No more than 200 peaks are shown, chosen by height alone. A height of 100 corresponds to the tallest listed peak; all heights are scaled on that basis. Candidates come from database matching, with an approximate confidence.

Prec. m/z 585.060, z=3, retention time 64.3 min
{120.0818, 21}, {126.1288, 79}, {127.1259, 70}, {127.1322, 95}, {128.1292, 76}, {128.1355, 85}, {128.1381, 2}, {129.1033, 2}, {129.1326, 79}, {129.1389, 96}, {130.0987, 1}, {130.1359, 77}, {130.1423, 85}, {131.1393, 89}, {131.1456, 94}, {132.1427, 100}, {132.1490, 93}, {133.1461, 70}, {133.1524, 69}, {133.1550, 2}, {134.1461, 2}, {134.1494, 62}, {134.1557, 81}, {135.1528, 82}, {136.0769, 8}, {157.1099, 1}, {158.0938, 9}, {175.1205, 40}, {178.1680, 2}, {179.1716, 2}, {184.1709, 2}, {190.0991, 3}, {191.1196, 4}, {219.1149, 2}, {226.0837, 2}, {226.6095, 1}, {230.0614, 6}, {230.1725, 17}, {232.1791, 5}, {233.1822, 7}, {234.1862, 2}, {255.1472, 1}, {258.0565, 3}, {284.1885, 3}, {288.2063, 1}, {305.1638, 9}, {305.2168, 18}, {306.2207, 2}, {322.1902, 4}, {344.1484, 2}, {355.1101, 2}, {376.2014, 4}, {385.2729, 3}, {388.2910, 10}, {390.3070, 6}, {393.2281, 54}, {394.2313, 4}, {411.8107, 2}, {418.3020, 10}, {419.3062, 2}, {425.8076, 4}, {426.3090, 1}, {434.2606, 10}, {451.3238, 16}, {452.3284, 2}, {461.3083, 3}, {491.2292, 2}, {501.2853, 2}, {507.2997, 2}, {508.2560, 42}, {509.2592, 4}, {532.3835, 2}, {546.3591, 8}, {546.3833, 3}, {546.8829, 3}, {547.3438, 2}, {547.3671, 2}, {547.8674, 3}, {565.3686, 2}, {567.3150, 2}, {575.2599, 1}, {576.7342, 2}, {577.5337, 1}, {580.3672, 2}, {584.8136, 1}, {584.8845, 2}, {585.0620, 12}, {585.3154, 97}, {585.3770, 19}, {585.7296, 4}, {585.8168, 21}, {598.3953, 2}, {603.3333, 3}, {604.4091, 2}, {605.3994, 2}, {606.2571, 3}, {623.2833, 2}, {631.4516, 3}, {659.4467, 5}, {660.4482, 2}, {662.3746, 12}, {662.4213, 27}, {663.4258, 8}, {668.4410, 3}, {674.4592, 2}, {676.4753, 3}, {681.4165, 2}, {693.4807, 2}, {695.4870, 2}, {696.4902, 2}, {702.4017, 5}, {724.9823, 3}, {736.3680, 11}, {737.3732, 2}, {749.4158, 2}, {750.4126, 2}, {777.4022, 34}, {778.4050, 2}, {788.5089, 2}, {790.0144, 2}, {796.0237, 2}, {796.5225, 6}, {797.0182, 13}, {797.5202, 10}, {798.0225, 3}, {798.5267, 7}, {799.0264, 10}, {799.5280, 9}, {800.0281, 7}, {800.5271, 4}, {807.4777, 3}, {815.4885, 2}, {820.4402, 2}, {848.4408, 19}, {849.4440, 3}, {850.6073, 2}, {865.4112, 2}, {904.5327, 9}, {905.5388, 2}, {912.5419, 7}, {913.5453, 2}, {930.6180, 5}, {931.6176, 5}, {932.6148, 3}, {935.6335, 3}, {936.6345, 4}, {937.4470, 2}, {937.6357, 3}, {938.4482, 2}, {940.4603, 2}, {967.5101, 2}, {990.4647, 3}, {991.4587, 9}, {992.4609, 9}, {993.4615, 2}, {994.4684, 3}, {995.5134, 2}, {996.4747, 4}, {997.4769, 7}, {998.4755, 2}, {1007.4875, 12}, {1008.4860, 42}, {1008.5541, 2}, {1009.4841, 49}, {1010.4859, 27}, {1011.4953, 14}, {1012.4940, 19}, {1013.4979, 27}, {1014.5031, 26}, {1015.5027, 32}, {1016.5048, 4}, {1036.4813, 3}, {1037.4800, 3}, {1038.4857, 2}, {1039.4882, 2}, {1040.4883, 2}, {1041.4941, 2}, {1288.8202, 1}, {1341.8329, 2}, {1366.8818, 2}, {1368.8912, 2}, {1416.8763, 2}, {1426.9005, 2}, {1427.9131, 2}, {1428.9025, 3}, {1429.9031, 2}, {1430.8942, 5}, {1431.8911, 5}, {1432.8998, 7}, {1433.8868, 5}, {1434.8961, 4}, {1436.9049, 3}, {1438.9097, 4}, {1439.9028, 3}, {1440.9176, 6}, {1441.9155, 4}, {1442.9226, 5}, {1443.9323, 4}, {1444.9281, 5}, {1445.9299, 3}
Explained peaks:
reporter	126.1288
reporter	127.1259
reporter	127.1322
reporter	128.1292
reporter	128.1355
reporter	128.1381
reporter	129.1326
reporter	129.1389
reporter	130.1359
reporter	130.1423
reporter	131.1393
reporter	131.1456
reporter	132.1427
reporter	132.1490
reporter	133.1461
reporter	133.1524
reporter	133.1550
reporter	134.1461
reporter	134.1494
reporter	134.1557
reporter	135.1528
whole tag	305.2168
whole tag iso1	306.2207
a1	390.3070
b1	418.3020
b1 iso1	419.3062
y1	451.3238
y1 iso1	452.3284
b2	546.3591
b4 2+	546.3833
b4 2+ iso1	546.8829
y4 2+	547.8674
y2	565.3686
p 3+	585.0620
y5 2+	604.4091
a3	631.4516
b3	659.4467
b3 iso1	660.4482
y3	662.4213
y3 iso1	663.4258
y6 2+	668.4410
Rank 1: [TMTpro]-LQIK[TMTpro]PNK[TMTpro]
Probability: 0.90
Modified residues: a TMTpro tag on the N-terminus, a TMTpro tag on K4 and a TMTpro tag on K7; Elemental formula: C62[13C]21H144N14[15N]6O19; Calculated mass: 1752.1443 Da; Backbone bonds with an ion: 6 of 6; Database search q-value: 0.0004; Measured neutral mass: 1752.158 Da
Probable second peptide in the scan: [TMTpro]-ELDDAFR (2+), giving y1 175.1205, y2 322.1902, y3 393.2281, y4 508.2560, b2 547.3438, y5 623.2833, b3 662.3746, y6 736.3680, b4 777.4022, b5 848.4408, b6 995.5134

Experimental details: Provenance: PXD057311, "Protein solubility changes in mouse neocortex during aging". The biological material was derived from Mus musculus. Experimental condition: run type: fraction series; material: neocortex; fraction: basic pH fraction 42. Proteins were subjected to digestion with trypsin. Acquisition: HCD on Orbitrap Exploris 480.